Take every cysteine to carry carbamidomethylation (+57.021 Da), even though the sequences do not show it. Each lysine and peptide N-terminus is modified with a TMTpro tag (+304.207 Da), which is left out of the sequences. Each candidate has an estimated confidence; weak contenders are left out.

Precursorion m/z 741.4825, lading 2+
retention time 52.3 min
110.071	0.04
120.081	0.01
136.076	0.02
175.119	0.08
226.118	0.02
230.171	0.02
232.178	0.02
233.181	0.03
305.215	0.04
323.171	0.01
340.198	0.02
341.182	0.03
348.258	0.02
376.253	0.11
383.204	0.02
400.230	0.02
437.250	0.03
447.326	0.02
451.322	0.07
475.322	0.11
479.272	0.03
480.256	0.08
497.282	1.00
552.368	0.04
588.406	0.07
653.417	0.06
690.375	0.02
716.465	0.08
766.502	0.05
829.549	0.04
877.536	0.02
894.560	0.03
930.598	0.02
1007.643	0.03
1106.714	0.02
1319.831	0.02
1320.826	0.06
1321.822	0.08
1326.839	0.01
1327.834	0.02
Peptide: AVIQLTTK
Match confidence: 0.99
Other contenders: none in contention
Chemical formula: C55[13C]14H122N12[15N]4O18
Monoisotopic mass: 1480.9474 Da
Cleavages seen: 7 of 7
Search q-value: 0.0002
From protein: Protein HID1 (HID1, Q8IV36)
Taxon: Homo sapiens
Stretches of unproven order: none
Labelled peaks: 451.322 = y1+ +K, 552.368 = y2+ +T, 653.417 = y3+ +T, 766.502 = y4+ +L, 894.560 = y5+ +Q, 1007.643 = y6+ +I, 1106.714 = y7+ +V, 376.253 = b1+ +A, 475.322 = b2+ +V, 588.406 = b3+ +I, 716.465 = b4+ +Q, 829.549 = b5+ +L, 930.598 = b6+ +T, 877.536 = y5-NH3+, 348.258 = a1+, 447.326 = a2+, 305.215 = tag ion

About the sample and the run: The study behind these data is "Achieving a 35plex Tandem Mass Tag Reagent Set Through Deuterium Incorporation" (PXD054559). The sample was sourced from Homo sapiens. Recorded for this sample: material: cells. Digest: trypsin. Fragment ions were generated by HCD.